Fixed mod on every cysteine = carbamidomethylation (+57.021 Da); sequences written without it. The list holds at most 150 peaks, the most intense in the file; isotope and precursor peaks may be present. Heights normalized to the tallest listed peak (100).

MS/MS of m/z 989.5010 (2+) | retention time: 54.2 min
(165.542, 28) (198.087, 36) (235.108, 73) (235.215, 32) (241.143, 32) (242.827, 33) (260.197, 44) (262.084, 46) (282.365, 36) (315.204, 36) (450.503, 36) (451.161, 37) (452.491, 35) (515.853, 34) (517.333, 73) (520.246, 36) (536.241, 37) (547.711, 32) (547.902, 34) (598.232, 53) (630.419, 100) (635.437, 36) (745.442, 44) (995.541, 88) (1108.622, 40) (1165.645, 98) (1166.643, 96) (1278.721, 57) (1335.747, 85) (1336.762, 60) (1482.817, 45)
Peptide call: YAM[Oxidation]NFGLGLSYDLSGILK (prob. 0.99)
Modifications: oxidation on M3
Chemical formula: C91H140N20O27S
Theoretical neutral mass: 1976.9918 Da
Precursor error: -2.2 ppm
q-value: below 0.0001
Protein match: Outer membrane efflux protein (Fjoh_4902, A5FA64)
Residues: 303-320
Protein's organism: Flavobacterium johnsoniae
Assigned peaks: b2 at 235.108 | y2 at 260.197 | internal M[Oxidation]N at 262.084 | y5 at 517.333 | y6 at 630.419 | y7 at 745.442 | y9 at 995.541 | y10 at 1108.622 | y11 at 1165.645 | y11 13C at 1166.643 | y12 at 1278.721 | y13 at 1335.747 | y14 at 1482.817

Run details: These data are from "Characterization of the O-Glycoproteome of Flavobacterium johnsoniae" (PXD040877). Source species: Flavobacterium johnsoniae UW101. The sample: strain: UW101; extract: SDS-PAGE gel bands, trypsin digest. The protease here was trypsin. The data come from Orbitrap Fusion Lumos.